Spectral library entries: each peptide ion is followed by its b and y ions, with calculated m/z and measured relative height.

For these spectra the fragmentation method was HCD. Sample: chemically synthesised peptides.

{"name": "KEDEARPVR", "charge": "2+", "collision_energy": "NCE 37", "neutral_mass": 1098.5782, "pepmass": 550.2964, "peakList": [[175.119, 96.0, "y1"], [365.180, 12.3, "b6^2"], [421.728, 10.2, "y7^2"], [463.241, 11.1, "b8^2"], [486.249, 4.6, "y8^2"], [729.353, 100.0, "b6"], [842.448, 57.4, "y7"], [925.474, 27.8, "b8"]]}

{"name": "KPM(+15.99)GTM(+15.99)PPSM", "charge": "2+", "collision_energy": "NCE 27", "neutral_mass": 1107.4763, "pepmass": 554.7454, "peakList": [[150.058, 5.7, "y1"], [226.155, 4.4, "b2"], [237.090, 3.8, "y2"], [334.143, 13.6, "y3"], [339.651, 14.2, "b6^2"], [373.190, 2.8, "b3"], [388.177, 8.1, "b7^2"], [431.196, 88.0, "y4"], [436.704, 5.1, "b8^2"], [480.220, 18.7, "b9^2"], [531.260, 5.8, "b5"], [578.231, 1.6, "y5"], [678.295, 100.0, "b6"], [775.348, 5.9, "b7"], [959.432, 8.1, "b9"]]}

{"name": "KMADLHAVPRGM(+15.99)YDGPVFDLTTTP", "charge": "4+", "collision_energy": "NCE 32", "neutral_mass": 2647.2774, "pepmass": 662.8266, "peakList": [[116.071, 100.0, "y1"], [217.118, 39.4, "y2"], [348.679, 16.5, "b6^2"], [384.197, 15.2, "b7^2"], [433.731, 6.8, "b8^2"], [446.207, 18.1, "b4"], [553.597, 61.8, "b15^3"], [559.291, 8.9, "b5"], [585.948, 30.8, "b16^3"], [618.971, 39.0, "b17^3"], [696.350, 6.0, "b6"], [706.336, 49.4, "b19^3"], [767.387, 8.2, "b7"], [801.382, 18.7, "b14^2"], [829.893, 96.4, "b15^2"], [927.953, 63.4, "b17^2"], [1001.487, 7.5, "b18^2"], [1059.001, 36.0, "b19^2"]]}

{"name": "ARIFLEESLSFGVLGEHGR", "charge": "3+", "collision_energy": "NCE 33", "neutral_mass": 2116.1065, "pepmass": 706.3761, "peakList": [[175.119, 18.1, "y1"], [232.140, 8.1, "y2"], [278.135, 7.3, "y5^2"], [334.677, 24.9, "y6^2"], [369.199, 25.6, "y3"], [384.212, 2.5, "y7^2"], [412.722, 10.7, "y8^2"], [430.237, 2.9, "b7^2"], [473.753, 8.9, "b8^2"], [486.257, 8.8, "y9^2"], [488.298, 4.2, "b4"], [498.242, 11.8, "y4"], [529.773, 9.2, "y10^2"], [555.263, 94.5, "y5"], [573.811, 8.7, "b10^2"], [601.382, 15.7, "b5"], [668.347, 100.0, "y6"], [675.856, 2.9, "b12^2"], [730.425, 23.9, "b6"], [767.416, 27.5, "y7"], [815.415, 2.9, "y15^2"], [824.437, 83.7, "y8"], [859.467, 34.7, "b7"], [946.499, 43.2, "b8"], [971.506, 36.2, "y9"], [1058.538, 46.4, "y10"], [1059.583, 35.5, "b9"], [1146.615, 22.9, "b10"], [1350.705, 19.7, "b12"], [1449.774, 4.9, "b13"]]}

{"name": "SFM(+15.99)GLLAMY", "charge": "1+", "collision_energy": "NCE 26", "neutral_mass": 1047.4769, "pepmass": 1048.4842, "peakList": [[313.122, 6.5, "y2"], [382.143, 7.3, "b3"], [384.159, 2.5, "y3"], [439.165, 25.0, "b4"], [497.243, 5.9, "y4"], [552.249, 67.5, "b5"], [610.327, 1.2, "y5"], [665.333, 55.2, "b6"], [667.348, 4.1, "y6"], [736.370, 100.0, "b7"], [814.384, 7.9, "y7"], [867.410, 41.2, "b8"]]}

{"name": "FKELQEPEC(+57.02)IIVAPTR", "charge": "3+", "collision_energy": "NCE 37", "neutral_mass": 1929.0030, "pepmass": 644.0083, "peakList": [[175.119, 14.2, "y1"], [187.113, 3.5, "y3^2"], [276.167, 8.3, "y2"], [276.171, 8.3, "b2"], [328.708, 0.5, "y6^2"], [373.219, 29.2, "y3"], [388.203, 2.3, "b6^2"], [405.213, 6.0, "b3"], [436.729, 1.8, "b7^2"], [444.257, 50.7, "y4"], [518.297, 4.5, "b4"], [543.325, 100.0, "y5"], [578.313, 1.0, "y10^2"], [581.266, 0.9, "b9^2"], [646.356, 6.1, "b5"], [656.409, 67.0, "y6"], [769.493, 16.0, "y7"], [775.398, 15.7, "b6"], [872.451, 1.8, "b7"], [929.524, 10.0, "y8"], [1001.494, 6.8, "b8"], [1058.566, 2.5, "y9"], [1155.619, 2.5, "y10"], [1161.525, 7.1, "b9"], [1274.609, 3.5, "b10"]]}

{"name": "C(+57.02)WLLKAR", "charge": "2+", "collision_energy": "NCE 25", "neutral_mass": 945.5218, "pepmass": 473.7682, "peakList": [[175.119, 7.0, "y1"], [246.156, 11.3, "y2"], [300.713, 3.0, "y5^2"], [347.117, 44.1, "b2"], [374.251, 24.2, "y3"], [393.753, 12.4, "y6^2"], [460.201, 27.4, "b3"], [487.335, 54.7, "y4"], [573.285, 3.8, "b4"], [600.419, 100.0, "y5"], [772.417, 2.4, "b6"], [786.498, 8.0, "y6"]]}

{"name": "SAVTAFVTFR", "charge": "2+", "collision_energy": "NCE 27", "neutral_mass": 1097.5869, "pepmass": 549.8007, "peakList": [[159.076, 34.2, "b2"], [175.119, 3.1, "y1"], [258.145, 26.5, "b3"], [322.187, 5.1, "y2"], [335.190, 1.5, "y5^2"], [359.193, 14.7, "b4"], [370.708, 1.0, "y6^2"], [421.232, 3.5, "y7^2"], [423.235, 18.3, "y3"], [430.230, 7.2, "b5"], [470.766, 6.5, "y8^2"], [522.303, 26.6, "y4"], [577.298, 3.2, "b6"], [669.372, 66.9, "y5"], [676.366, 0.9, "b7"], [740.409, 57.4, "y6"], [777.414, 0.3, "b8"], [841.457, 100.0, "y7"], [940.525, 18.7, "y8"], [1011.562, 0.4, "y9"]]}

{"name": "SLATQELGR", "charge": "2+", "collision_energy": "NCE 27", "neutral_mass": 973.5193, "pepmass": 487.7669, "peakList": [[175.119, 2.3, "y1"], [201.123, 82.7, "b2"], [232.140, 11.6, "y2"], [272.160, 20.6, "b3"], [301.666, 6.6, "y5^2"], [345.224, 12.0, "y3"], [352.190, 10.7, "y6^2"], [373.208, 5.4, "b4"], [387.709, 8.5, "y7^2"], [444.251, 2.5, "y8^2"], [474.267, 22.8, "y4"], [501.267, 0.8, "b5"], [602.326, 29.3, "y5"], [630.309, 0.8, "b6"], [703.373, 48.6, "y6"], [743.393, 0.3, "b7"], [774.410, 100.0, "y7"], [800.415, 0.1, "b8"], [887.495, 0.3, "y8"]]}

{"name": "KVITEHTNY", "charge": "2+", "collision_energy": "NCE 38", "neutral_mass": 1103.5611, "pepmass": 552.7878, "peakList": [[182.081, 94.2, "y1"], [228.171, 21.5, "b2"], [296.124, 23.9, "y2"], [341.255, 22.8, "b3"], [534.231, 44.7, "y4"], [708.404, 23.5, "b6"], [764.321, 22.8, "y6"], [877.405, 100.0, "y7"], [976.473, 23.1, "y8"]]}